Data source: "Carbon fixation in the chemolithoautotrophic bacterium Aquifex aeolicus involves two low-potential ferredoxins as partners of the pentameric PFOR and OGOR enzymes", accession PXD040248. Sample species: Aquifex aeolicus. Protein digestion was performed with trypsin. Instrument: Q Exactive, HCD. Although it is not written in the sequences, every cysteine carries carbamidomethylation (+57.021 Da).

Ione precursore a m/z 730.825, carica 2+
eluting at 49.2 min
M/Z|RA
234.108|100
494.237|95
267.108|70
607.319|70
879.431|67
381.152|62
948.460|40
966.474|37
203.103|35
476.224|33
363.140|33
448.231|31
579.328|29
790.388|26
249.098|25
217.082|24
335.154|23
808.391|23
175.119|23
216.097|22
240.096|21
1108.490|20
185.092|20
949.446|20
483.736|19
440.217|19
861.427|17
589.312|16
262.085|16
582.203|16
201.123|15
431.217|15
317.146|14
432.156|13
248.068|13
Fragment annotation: y2 at 234.108, b4 at 494.237, b2 at 267.108, b5 at 607.319, b8 at 879.431, b3 at 381.152, b9-H2O at 948.460, b9 at 966.474, int TT at 203.103, b4-H2O at 476.224, b3-H2O at 363.140, a5 at 579.328, b7-H2O at 790.388, b2-H2O at 249.098, y2-NH3 at 217.082, y3 at 335.154, b7 at 808.391, y2-H2O at 216.097, b10-H2O at 1108.490, int TT-H2O at 185.092, b9-NH3 at 949.446, b9++ at 483.736, b8++ at 440.217, b8-H2O at 861.427, b5-H2O at 589.312, int CT at 262.085, int IS at 201.123, b8-H2O++ at 431.217, y3-H2O at 317.146, int SC at 248.068
Potential peptides:
1) EHNIISNASCTTN, 0.99
Formula: C57H93N19O24S | Monoisotopic mass: 1459.6362 Da | Backbone bonds with an ion: 9 of 12 | Peptide ends: one end was not made by the enzyme | Residues whose order the peaks leave open: E1-H2, S6-N7, T12-N13